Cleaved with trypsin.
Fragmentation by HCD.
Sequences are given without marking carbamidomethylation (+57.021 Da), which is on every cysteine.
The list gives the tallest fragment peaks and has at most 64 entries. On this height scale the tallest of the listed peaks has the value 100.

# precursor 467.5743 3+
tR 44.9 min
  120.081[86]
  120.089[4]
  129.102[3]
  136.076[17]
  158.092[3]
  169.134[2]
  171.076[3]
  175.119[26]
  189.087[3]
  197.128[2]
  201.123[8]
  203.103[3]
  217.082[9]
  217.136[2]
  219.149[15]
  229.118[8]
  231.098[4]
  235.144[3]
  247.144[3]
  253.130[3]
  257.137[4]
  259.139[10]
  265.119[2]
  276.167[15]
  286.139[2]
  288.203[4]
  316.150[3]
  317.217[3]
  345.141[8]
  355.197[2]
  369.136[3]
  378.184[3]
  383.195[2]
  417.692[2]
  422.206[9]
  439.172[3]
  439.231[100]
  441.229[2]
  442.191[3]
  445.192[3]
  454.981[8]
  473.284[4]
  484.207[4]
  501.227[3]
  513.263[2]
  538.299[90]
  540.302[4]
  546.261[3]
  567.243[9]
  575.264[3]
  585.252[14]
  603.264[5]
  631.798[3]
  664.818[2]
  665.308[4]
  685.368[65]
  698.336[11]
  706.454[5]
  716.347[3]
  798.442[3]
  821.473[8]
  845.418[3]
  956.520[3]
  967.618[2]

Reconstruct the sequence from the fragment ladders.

The neutral mass calculated from the precursor m/z 467.5743 and charge 3+ is 1399.701 Da.

y fragments, read from the C-terminus, starting with one water and one proton (19.018):
y1 175.119: +156.101 = R
y2 276.167: +101.048 = T
y3 439.231: +163.064 = Y
y4 538.299: +99.068 = V
y5 685.368: +147.069 = F
y? 956.520: +271.152 = a stretch that the mass alone does not identify
Remaining mass between the last y ion and MH+: 444.19 = a stretch that the mass alone does not identify

b ions read from the N-terminal end; the starting point is a proton (1.007):
b2 217.082: +216.075 = a mass that would fit D + T, or E + S
b3 316.150: +99.068 = V
b4 445.192: +129.042 = E
b6 603.264: +158.072 = a mass that would fit A + S, or G + T
b7 716.347: +113.083 = L/I

Together the steps give <216.075>VE<158.072>LFVYTR, with each open stretch written as its mass. Each L may be isoleucine.

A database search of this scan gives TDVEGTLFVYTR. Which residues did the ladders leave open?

216.075: TD, 216.075 by calculation
158.072: GT, 158.069 by calculation
Whole peptide: calculated 1399.698 Da, measured 1399.701.

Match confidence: near certain
Interpreted peaks: 175.119 (y1) | 276.167 (y2) | 439.231 (y3) | 538.299 (y4) | 685.368 (y5) | 956.520 (y8) | 217.082 (b2) | 316.150 (b3) | 445.192 (b4) | 603.264 (b6) | 716.347 (b7) | 158.092 (y1-NH3) | 259.139 (y2-NH3) | 422.206 (y3-NH3) | 484.207 (b5-H2O) | 585.252 (b6-H2O) | 698.336 (b7-H2O) | 189.087 (a2) | 575.264 (a6) | 201.123 (internal VE-CO) | 219.149 (internal FV-CO) | 229.118 (internal VE) | 247.144 (internal FV) | 265.119 (internal YT) | 286.139 (internal VEG) | 120.081 (F immonium) | 136.076 (Y immonium)